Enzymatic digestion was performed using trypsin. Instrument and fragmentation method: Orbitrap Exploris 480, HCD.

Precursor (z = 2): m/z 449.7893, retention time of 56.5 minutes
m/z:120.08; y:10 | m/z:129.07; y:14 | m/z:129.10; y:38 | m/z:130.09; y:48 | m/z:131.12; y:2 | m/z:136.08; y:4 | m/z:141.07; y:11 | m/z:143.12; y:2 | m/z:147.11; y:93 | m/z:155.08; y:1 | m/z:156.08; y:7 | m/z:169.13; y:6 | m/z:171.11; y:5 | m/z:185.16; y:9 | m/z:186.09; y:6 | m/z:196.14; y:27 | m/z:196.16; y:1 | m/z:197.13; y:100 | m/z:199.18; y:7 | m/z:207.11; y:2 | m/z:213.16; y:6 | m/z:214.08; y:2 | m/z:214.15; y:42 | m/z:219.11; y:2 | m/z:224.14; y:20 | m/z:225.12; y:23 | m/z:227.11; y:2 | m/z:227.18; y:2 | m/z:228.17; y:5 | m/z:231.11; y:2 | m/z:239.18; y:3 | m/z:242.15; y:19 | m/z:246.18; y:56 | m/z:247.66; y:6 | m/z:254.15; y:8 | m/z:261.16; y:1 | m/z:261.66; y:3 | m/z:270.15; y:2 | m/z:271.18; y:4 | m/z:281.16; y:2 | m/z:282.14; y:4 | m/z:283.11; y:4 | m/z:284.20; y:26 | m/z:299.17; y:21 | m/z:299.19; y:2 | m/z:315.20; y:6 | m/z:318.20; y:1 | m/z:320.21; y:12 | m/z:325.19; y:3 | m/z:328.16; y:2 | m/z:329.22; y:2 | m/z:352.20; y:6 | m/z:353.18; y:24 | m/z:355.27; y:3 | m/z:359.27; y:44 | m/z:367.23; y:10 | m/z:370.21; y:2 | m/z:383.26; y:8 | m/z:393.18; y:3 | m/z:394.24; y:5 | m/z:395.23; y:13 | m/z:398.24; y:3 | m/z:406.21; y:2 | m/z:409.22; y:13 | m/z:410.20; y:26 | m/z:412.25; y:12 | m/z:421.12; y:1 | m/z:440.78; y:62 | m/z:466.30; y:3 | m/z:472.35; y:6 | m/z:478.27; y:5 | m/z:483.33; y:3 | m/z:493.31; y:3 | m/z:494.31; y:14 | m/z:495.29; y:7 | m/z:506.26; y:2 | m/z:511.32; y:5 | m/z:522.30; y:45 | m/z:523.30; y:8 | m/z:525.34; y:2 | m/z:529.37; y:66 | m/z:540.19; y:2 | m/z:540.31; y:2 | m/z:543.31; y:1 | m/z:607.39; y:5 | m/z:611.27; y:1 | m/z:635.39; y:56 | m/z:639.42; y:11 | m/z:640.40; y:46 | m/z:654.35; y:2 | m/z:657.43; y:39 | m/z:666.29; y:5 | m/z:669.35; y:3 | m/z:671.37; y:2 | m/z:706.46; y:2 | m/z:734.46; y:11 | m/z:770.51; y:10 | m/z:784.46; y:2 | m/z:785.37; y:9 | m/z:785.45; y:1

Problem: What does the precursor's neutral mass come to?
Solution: Mass (neutral) 897.564 Da, computed as (m/z − 1.00728) × 2.

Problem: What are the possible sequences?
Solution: QLQGILVK
ID confidence: 0.99
Alternative assignments: none found

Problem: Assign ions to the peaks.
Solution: 129.10: y1-H2O+, 130.09: y1-NH3+, 143.12: internal GI-CO, 147.11: y1+, 171.11: internal GI, 185.16: internal LV-CO, 186.09: internal QG, 199.18: internal IL-CO, 213.16: internal LV, 214.15: a2+, 224.14: b2-H2O+, 225.12: b2-NH3+, 227.18: internal IL, 228.17: y2-H2O+, 242.15: b2+, 246.18: y2+, 284.20: internal GIL, 299.17: internal LQG, 329.22: y6++, 352.20: b3-H2O+, 353.18: b3-NH3+, 359.27: y3+, 370.21: b3+, 383.26: internal GILV, 409.22: b4-H2O+, 410.20: b4-NH3+, 412.25: internal LQGI, 440.78: prec-H2O++, 472.35: y4+, 522.30: b5-H2O+, 529.37: y5+, 540.31: b5+, 635.39: b6-H2O+, 640.40: y6-NH3+, 657.43: y6+, 734.46: b7-H2O+, 770.51: y7+

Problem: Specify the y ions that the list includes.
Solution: y1, y2, y3, y4, y5, y6 and y7.

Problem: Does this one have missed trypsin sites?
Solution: Missed sites: 0.

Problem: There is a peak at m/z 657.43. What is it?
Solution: Peak m/z 657.43 -> y6+: the last 6 residues (QGILVK), charge 1+.

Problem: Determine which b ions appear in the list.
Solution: b2, b3 and b5.